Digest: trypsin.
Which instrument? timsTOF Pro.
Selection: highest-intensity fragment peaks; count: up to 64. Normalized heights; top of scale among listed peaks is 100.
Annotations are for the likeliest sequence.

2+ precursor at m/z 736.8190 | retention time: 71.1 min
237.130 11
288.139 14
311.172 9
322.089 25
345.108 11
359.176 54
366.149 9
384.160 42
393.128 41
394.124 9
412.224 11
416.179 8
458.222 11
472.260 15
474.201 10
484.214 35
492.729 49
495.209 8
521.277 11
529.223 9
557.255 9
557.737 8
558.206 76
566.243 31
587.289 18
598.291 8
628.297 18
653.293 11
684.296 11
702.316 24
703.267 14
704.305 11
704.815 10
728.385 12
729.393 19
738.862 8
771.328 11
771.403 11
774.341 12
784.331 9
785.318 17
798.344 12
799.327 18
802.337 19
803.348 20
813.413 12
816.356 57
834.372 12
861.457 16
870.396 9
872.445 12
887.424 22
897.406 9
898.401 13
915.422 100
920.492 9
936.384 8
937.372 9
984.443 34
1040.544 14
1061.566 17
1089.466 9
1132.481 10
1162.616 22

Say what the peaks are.
915.422 [b8] | 558.206 [y4] | 816.356 [b7] | 359.176 [b3] | 384.160 [y3] | 393.128 [internal C[Propionamide]M[Oxidation]A] | 322.089 [internal C[Propionamide]M[Oxidation]] | 702.316 [b6] | 587.289 [b5] | 799.327 [b7-NH3] | 472.260 [b4] | 288.139 [b2] | 898.401 [b8-NH3] | 798.344 [b7-H2O] | 345.108 [internal DDN] | 474.201 [internal C[Propionamide]ALD] | 704.815 [p-CH4SO++] | 897.406 [b8-H2O] | 937.372 [y8-CH4SO] | 1089.466 [b9] | 366.149 [y3-H2O]

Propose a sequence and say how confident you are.
  IC[Propionamide]ALDDNVC[Propionamide]M[Oxidation]AF	0.99

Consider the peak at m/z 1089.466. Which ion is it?
The peak at m/z 1089.466 is b9: the first 9 residues (ICALDDNVC), charge 1+.

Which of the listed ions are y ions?
y3 and y4.

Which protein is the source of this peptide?
Proteasome subunit alpha type-7 (PSMA7, O14818), residues 62 to 73.